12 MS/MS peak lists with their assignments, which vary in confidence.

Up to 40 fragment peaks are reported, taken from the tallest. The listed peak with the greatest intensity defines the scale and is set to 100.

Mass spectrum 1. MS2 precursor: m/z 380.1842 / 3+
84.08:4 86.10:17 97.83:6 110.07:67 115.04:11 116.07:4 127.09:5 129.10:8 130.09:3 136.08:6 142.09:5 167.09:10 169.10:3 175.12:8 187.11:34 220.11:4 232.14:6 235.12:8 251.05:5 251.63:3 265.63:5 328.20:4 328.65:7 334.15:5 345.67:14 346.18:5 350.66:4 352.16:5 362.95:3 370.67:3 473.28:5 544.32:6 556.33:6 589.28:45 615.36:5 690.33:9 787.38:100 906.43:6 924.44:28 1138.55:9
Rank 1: DVHPTH(cam)YGR 0.75
Marked peaks: 787.38: y6 | 110.07: imm(H) | 589.28: y4 | 187.11: a2 | 924.44: y7 | 345.67: y5(2+) | 690.33: y5 | 235.12: internal HP | 175.12: y1 | 906.43: y7-18 | 136.08: imm(Y) | 232.14: y2 | 334.15: b3-18 | 352.16: b3

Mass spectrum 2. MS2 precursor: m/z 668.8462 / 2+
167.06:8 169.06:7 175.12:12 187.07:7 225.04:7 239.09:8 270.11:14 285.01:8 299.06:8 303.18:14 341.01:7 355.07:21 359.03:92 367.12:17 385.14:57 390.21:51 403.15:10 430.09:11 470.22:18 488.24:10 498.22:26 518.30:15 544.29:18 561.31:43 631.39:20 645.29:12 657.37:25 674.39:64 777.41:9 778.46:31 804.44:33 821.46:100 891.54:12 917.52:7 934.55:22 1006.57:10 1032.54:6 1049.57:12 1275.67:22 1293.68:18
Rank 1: EGTDLFLK(carb)SGAR 0.90
Chemical formula: C57H93N17O20
Protein match: Small ribosomal subunit protein uS4 (rpsD, O52759)
Location: 15-26
Marked peaks: 821.46: y7 | 674.39: y6 | 385.14: b4-18 | 390.21: y4 | 561.31: y5 | 804.44: y7-17 | 498.22: b5-18 | 657.37: y6-17 | 934.55: y8 | 544.29: y5-17 | 270.11: b3-18 | 303.18: y3 | 645.29: b6-18 | 1049.57: y9 | 175.12: y1 | 403.15: b4 | 917.52: y8-17 | 187.07: b2 | 169.06: b2-18 | 1032.54: y9-17

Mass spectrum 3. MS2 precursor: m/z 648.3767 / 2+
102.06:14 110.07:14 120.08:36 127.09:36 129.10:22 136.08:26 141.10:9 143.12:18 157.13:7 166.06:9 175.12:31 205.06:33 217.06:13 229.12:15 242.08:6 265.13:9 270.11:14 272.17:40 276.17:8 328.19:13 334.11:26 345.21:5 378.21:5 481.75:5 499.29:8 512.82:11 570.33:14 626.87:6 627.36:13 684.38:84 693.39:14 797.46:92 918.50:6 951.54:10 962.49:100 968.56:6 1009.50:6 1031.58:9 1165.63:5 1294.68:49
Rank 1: IDVK(carb)LGQQVPR 0.90
Chemical formula: C56H98N18O17
Marked peaks: 797.46: b7 | 684.38: y6 | 272.17: y2 | 175.12: y1 | 229.12: b2 | 328.19: b3 | 627.36: y5 | 951.54: y8-17 | 499.29: b4 | 968.56: y8 | 1165.63: y10-17

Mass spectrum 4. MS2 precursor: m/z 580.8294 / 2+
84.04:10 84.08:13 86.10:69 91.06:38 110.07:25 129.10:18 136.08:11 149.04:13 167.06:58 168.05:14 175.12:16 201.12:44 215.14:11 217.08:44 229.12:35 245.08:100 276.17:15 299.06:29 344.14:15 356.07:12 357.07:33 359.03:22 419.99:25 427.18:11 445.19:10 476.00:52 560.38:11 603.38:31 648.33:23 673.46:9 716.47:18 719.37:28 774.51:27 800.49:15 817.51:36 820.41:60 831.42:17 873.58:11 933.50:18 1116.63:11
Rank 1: DEVTLTLAK(carb)K 0.40
Marked peaks: 245.08: b2 | 86.10: imm(L/I) | 217.08: a2 | 817.51: y7 | 603.38: y5 | 716.47: y6 | 129.10: y1-18 | 800.49: y7-17 | 344.14: b3 | 84.08: imm(K-17) | 427.18: b4-18 | 84.04: imm(E-18) | 445.19: b4

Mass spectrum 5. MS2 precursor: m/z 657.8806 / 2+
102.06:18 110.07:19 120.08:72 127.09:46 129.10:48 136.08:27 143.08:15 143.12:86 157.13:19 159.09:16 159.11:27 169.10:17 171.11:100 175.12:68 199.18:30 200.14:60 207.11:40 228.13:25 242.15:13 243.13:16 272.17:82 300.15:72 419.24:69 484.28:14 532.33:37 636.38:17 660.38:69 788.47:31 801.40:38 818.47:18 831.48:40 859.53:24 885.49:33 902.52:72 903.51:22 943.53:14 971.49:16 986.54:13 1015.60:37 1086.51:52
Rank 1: GLELAK(carb)QIFPR 0.90
Chemical formula: C60H99N17O16
Protein match: Transcriptional regulatory protein AlgQ (algQ, P15275)
Location: 83-93
Marked peaks: 171.11: b2 | 143.12: a2 | 272.17: y2 | 902.52: y7 | 300.15: b3 | 120.08: imm(F) | 419.24: y3 | 660.38: y5 | 175.12: y1 | 831.48: y6 | 532.33: y4 | 1015.60: y8 | 885.49: y7-17 | 102.06: imm(E) | 243.13: internal LE | 484.28: b5 | 242.15: internal QI

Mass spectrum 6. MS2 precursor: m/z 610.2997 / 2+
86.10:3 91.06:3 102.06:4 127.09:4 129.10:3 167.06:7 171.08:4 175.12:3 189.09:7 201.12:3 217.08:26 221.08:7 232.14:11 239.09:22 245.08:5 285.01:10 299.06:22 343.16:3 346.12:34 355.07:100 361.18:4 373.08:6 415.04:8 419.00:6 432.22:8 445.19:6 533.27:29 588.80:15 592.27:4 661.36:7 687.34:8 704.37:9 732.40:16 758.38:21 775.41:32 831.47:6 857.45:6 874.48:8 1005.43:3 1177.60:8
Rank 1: TDEVAK(carb)TAEGR 0.90
Chemical formula: C48H82N16O21
Protein match: Pterin-4-alpha-carbinolamine dehydratase (phhB, P43335)
Location: 107-117
Marked peaks: 346.12: b3 | 775.41: y7 | 533.27: y5 | 217.08: b2 | 758.38: y7-17 | 232.14: y2 | 704.37: y6 | 432.22: y4 | 874.48: y8 | 189.09: a2 | 857.45: y8-17 | 445.19: b4 | 245.08: internal DE | 361.18: y3 | 102.06: imm(E) | 175.12: y1

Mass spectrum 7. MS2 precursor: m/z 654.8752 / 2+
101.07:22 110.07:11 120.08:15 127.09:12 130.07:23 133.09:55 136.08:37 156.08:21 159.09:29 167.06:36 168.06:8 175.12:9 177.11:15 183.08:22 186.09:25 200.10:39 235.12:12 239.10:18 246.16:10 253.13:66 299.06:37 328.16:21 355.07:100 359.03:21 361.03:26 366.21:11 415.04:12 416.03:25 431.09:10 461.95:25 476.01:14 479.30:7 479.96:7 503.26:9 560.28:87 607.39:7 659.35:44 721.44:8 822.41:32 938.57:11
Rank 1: AQQFLAK(carb)ILPH 0.85
Chemical formula: C61H97N17O15
Marked peaks: 253.13: y2 | 659.35: b6 | 200.10: b2 | 101.07: imm(Q) | 183.08: b2-17 | 156.08: y1 | 328.16: b3 | 120.08: imm(F) | 235.12: y2-18 | 366.21: y3 | 110.07: imm(H) | 721.44: y6 | 479.30: y4

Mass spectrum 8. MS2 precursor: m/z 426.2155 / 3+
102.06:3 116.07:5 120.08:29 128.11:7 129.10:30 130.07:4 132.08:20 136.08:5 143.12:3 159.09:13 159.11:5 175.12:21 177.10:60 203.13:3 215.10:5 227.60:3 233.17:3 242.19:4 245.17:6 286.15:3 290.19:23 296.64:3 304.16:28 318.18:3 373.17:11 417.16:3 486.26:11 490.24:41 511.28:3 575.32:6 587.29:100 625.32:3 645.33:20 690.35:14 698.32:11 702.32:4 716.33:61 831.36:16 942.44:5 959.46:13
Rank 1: (cam)-FLKEDPWER 0.65
Marked peaks: 587.29: y4 | 177.10: a1 | 490.24: y3 | 120.08: imm(F) | 304.16: y2 | 290.19: a2 | 175.12: y1 | 831.36: y6 | 690.35: b5 | 959.46: y7 | 159.09: imm(W) | 486.26: internal LKED | 373.17: internal KED | 575.32: b4 | 942.44: y7-17 | 242.19: internal LK | 702.32: y5 | 318.18: b2 | 286.15: y2-18 | 102.06: imm(E)

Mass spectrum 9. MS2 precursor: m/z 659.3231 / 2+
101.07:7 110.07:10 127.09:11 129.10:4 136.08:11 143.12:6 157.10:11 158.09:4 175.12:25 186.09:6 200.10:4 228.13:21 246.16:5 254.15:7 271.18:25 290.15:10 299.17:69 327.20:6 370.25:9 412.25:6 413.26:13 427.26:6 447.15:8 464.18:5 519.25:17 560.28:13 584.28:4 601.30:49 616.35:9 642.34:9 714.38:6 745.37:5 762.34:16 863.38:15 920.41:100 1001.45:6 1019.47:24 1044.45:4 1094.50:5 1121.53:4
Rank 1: VGAAVGTGADTGE(cam)R 0.70
Marked peaks: 920.41: y9 | 299.17: b4 | 271.18: a4 | 175.12: y1 | 1019.47: y10 | 228.13: b3 | 519.25: y4 | 762.34: y7 | 863.38: y8 | 157.10: b2 | 1001.45: y10-18 | 200.10: internal GAA | 158.09: y1-17 | 129.10: a2

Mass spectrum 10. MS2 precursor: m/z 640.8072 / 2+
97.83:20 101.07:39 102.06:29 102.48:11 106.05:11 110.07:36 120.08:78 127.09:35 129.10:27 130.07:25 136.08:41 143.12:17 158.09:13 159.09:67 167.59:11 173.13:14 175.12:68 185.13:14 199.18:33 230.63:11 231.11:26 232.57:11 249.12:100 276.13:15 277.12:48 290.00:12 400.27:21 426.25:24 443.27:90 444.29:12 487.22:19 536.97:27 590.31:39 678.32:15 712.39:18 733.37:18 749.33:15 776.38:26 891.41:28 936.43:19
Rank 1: EFLDWM(ox)PK(carb)R 0.90
Chemical formula: C58H85N15O16S
Protein match: NADH-quinone oxidoreductase subunit C/D (nuoC, Q9I0J9)
Location: 376-384
Marked peaks: 249.12: a2 | 443.27: y3 | 120.08: imm(F) | 175.12: y1 | 159.09: imm(W) | 277.12: b2 | 590.31: y4 | 102.06: a1 | 891.41: y6 | 776.38: y5 | 426.25: y3-17 | 487.22: b4-18 | 712.39: y5-64 | 158.09: y1-17

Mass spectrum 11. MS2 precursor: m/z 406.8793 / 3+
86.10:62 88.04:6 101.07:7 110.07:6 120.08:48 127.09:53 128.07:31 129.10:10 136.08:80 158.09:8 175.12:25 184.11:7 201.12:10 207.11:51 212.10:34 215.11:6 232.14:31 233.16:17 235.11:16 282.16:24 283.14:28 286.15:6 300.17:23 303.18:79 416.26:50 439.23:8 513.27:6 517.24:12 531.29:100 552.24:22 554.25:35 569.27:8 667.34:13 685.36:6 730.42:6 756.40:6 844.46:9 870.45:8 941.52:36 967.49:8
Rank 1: YAPNAK(carb)DLAGR 0.90
Chemical formula: C52H83N17O17
Marked peaks: 531.29: y5 | 136.08: imm(Y) | 303.18: y3 | 86.10: imm(L/I) | 207.11: a2 | 416.26: y4 | 212.10: internal PN | 232.14: y2 | 283.14: internal APN | 175.12: y1 | 235.11: b2 | 517.24: b5 | 158.09: y1-17 | 870.45: y8-17 | 967.49: y9-17 | 569.27: internal PNAK(carb)D | 184.11: internal PN-28 | 286.15: y3-17 | 756.40: y7-17 | 215.11: y2-17 | 88.04: imm(D) | 685.36: y6-17

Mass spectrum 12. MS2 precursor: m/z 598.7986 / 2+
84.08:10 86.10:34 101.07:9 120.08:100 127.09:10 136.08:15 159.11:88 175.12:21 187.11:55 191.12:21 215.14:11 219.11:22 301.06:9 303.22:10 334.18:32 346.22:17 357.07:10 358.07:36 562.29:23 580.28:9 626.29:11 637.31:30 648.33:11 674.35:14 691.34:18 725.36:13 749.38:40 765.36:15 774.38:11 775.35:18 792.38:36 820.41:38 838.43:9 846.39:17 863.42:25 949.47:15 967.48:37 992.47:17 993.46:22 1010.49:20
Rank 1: SVFATETDK(carb)R 0.90
Chemical formula: C50H81N15O19
Marked peaks: 120.08: imm(F) | 159.11: a2 | 187.11: b2 | 792.38: y6 | 334.18: b3 | 863.42: y7 | 562.29: y4 | 993.46: y8-17 | 219.11: internal FA | 175.12: y1 | 191.12: internal FA-28 | 1010.49: y8 | 691.34: y5 | 775.35: y6-17 | 346.22: y2 | 992.47: y8-18 | 846.39: y7-17 | 774.38: y6-18

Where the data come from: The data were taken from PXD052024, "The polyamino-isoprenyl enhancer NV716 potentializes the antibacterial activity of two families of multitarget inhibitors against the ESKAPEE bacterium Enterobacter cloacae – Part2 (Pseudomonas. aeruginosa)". Source species: Pseudomonas aeruginosa BWHPSA046. Proteolytic enzyme: trypsin. These spectra were measured on Q Exactive Plus. Charge deconvolution was applied to those fragments whose charge was readable.